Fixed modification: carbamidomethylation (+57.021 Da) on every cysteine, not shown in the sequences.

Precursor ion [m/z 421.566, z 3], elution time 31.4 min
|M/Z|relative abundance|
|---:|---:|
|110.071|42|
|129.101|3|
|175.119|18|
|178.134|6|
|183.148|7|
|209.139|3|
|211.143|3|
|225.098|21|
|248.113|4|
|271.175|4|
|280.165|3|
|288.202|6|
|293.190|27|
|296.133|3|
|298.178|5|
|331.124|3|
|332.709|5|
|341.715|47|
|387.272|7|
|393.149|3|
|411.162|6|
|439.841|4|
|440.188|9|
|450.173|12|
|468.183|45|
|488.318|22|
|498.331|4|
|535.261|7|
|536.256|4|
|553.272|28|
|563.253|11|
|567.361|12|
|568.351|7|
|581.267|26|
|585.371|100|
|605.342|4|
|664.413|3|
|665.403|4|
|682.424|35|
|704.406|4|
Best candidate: HSADGIPPTVLR
Posterior probability: 0.99
Elemental formula: C55H91N17O17
Calculated monoisotopic mass: 1261.6779 Da
Bonds covered: 10 of 11
Neutral mass: 1261.676 Da
Stretches of unproven order: H1-S2
Ions assigned: 110.071 is immonium H; 175.119 is y1; 183.148 is internal IP-CO; 211.143 is internal IP; 225.098 is b2; 271.175 is y2-NH3; 280.165 is internal PTV-H2O; 288.202 is y2; 293.190 is y5^2; 296.133 is b3; 298.178 is internal PTV; 331.124 is internal SADG; 332.709 is y6-H2O^2; 341.715 is y6^2; 387.272 is y3; 393.149 is b4-H2O; 411.162 is b4; 440.188 is a5; 450.173 is b5-H2O; 468.183 is b5; 488.318 is y4; 553.272 is a6; 563.253 is b6-H2O; 567.361 is y5-H2O; 581.267 is b6; 585.371 is y5; 664.413 is y6-H2O; 665.403 is y6-NH3; 682.424 is y6

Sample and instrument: Sample conditions: run type: standard. Fragmentation by HCD. The sample consists of synthetic peptides.